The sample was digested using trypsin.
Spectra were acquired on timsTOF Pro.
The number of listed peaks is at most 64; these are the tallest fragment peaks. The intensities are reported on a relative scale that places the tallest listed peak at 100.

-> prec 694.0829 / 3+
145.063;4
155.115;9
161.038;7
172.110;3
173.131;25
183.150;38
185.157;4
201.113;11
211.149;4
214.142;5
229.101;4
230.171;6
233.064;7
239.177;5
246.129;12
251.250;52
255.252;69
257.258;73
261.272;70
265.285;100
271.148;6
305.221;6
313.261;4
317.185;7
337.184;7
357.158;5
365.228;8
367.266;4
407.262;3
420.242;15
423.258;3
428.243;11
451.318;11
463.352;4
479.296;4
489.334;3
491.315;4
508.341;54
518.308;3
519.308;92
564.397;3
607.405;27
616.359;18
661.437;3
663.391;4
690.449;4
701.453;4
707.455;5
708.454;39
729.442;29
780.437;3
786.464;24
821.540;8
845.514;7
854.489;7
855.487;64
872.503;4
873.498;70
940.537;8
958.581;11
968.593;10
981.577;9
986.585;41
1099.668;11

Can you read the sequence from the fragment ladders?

The 3+ precursor at m/z 694.0829 corresponds to a neutral mass of 2079.227 Da.

y ladder, starting at 19.018 for water plus a proton, read from the C-terminus:
y1 451.318: +432.300 = K(+304.21)
y2 508.341: +57.023 = G
y3 607.405: +99.064 = V
y4 708.454: +101.049 = T
y5 821.540: +113.086 = L/I
y6 981.577: +160.037 = C(+57.02)
Taking the last y ion from MH+ leaves 1098.66 = an unresolved gap

We read the b series from the N-terminus, starting from a proton (1.007):
b1 420.242: +419.235 = D with the terminal +304.21
b2 519.308: +99.066 = V
b3 616.359: +97.051 = P
b4 729.442: +113.083 = L/I
b5 786.464: +57.022 = G
b6 873.498: +87.034 = S
b7 986.585: +113.087 = L/I
b8 1099.668: +113.083 = L/I

Record: peptide [+304.2071]-DVPIGSIIC[+57.0215]ITVGK[+304.2071], matched; mass 2079.226 Da, calculated. Telling L from I takes more than these masses.

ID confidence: 99%
Ions assigned: [(451.318, "y1"), (508.341, "y2"), (607.405, "y3"), (708.454, "y4"), (821.540, "y5"), (981.577, "y6"), (420.242, "b1"), (519.308, "b2"), (616.359, "b3"), (729.442, "b4"), (786.464, "b5"), (873.498, "b6"), (986.585, "b7"), (1099.668, "b8"), (690.449, "y4-H2O"), (855.487, "b6-H2O"), (491.315, "a2"), (701.453, "a4"), (958.581, "a7")]